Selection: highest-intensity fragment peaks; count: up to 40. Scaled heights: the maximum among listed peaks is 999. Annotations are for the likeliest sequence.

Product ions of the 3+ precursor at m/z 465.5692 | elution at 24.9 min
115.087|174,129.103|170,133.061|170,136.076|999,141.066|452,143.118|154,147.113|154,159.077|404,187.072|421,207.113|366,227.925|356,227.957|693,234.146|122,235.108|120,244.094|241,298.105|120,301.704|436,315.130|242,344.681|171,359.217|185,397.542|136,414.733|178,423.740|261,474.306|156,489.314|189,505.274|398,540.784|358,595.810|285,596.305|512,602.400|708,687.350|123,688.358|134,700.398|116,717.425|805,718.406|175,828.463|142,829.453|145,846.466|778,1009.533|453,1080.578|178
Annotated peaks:
y1 +K: 147.11
y2 +S: 234.15
y4 +RV: 489.31
y5 +I: 602.40
y5++: 301.70
y6 +D: 717.43
y6++: 359.22
y7 +E: 846.47
y7++: 423.74
y8 +Y: 1009.53
y8++: 505.27
y9 +A: 1080.58
y9++: 540.78
b2 +AD: 187.07
b3 +Q: 315.13
y1-H2O: 129.10
y6-NH3: 700.40
y7-H2O: 828.46
y7-NH3: 829.45
y7-H2O++: 414.73
y10-H2O++: 595.81
y10-NH3++: 596.31
b3-NH3: 298.11
a2: 159.08
AY-CO internal: 207.11
AY internal: 235.11
DQ internal: 244.09
immonium Y: 136.08
Match: ADQAYEDIRVSK, 99%
Modifications: none
Precursor mass error: +1.4 ppm
Explained intensity: 77%
Cleavages seen: 9 of 11
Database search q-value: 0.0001
From protein: Coronin-6 (Coro6, Q920M5)
Protein positions: 21-32
Taxon: Mus musculus
Order not fixed by the main ion series: A1-D2, R9-V10

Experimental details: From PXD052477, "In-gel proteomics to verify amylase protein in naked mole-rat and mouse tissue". The study covers Mus musculus and Heterocephalus glaber. Sample conditions: extract: in-gel tryptic digest. Digestion was done with trypsin. Tandem mass spectra were obtained on Orbitrap Exploris 480 by means of HCD fragmentation.